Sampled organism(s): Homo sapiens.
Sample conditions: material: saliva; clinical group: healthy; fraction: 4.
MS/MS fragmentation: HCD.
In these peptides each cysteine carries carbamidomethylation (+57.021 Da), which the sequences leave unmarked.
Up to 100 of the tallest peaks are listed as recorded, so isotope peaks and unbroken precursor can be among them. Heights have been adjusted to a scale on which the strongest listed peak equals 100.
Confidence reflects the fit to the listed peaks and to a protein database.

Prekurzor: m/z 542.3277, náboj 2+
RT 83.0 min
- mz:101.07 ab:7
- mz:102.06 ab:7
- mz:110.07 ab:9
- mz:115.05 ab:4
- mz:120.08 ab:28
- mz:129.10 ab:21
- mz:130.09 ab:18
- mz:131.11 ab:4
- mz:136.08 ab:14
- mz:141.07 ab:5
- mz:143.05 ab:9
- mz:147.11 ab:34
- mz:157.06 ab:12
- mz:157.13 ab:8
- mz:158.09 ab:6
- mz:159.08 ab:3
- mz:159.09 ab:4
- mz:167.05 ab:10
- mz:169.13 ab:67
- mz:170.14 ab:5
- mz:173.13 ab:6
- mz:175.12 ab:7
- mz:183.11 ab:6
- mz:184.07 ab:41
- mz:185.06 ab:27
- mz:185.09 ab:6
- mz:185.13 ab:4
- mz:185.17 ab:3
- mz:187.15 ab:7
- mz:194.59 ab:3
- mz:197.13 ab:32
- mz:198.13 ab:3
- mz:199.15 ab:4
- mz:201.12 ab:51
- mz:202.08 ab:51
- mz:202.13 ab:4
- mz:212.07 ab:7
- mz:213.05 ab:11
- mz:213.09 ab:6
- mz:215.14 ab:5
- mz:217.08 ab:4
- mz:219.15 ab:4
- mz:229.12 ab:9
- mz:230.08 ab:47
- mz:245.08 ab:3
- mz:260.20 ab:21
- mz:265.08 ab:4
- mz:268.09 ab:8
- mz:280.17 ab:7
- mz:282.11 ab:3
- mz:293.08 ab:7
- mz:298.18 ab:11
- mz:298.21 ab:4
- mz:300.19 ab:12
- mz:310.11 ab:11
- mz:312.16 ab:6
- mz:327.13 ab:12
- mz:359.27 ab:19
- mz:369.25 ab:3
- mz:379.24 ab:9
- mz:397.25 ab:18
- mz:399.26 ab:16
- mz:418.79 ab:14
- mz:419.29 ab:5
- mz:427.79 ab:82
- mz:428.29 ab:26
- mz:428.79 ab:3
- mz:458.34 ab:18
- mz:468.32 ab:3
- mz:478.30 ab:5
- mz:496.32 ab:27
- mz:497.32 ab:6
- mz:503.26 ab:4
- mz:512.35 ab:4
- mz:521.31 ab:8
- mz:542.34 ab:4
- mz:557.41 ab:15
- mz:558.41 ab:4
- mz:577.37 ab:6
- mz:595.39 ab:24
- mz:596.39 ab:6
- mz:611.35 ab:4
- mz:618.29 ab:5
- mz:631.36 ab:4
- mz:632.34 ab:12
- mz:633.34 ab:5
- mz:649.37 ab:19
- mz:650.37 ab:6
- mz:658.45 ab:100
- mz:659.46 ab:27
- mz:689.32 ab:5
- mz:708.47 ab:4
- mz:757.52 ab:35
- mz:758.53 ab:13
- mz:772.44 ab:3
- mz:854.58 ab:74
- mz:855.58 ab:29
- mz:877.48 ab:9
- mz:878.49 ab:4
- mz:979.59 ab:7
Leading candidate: NDPVTVVVLK
Probability correct: 0.99
Formula: C49H86N12O15 | Share of listed intensity explained: 72% | Stretches of unproven order: N1-D2
Peak annotations: y1-H2O = 129.10, y1-NH3 = 130.09, y1 = 147.11, int PV-CO = 169.13, int PV-CO iso1 = 170.14, int VT-CO = 173.13, int VT-H2O = 183.11, int DP-CO = 185.09, int PV = 197.13, int PV iso1 = 198.13, int VV = 199.15, int VT = 201.12, a2 = 202.08, int VT iso1 = 202.13, b2-H2O = 212.07, b2-NH3 = 213.05, int DP = 213.09, b2 = 230.08, y2 = 260.20, int PVT-H2O = 280.17, int PVT = 298.18, int VVV = 298.21, int VTV = 300.19, b3-NH3 = 310.11, int DPV = 312.16, b3 = 327.13, y3 = 359.27, int PVTV = 397.25, int VTVV = 399.26, y8-H2O²⁺ = 418.79, y8-H2O²⁺ iso1 = 419.29, y8²⁺ = 427.79, y8²⁺ iso1 = 428.29, y8²⁺ iso2 = 428.79, y4 = 458.34, int PVTVV = 496.32, int PVTVV iso1 = 497.32, y5 = 557.41, y5 iso1 = 558.41, int PVTVVV = 595.39, int PVTVVV iso1 = 596.39, y6 = 658.45, y6 iso1 = 659.46, y7 = 757.52, y7 iso1 = 758.53, y8 = 854.58, y8 iso1 = 855.58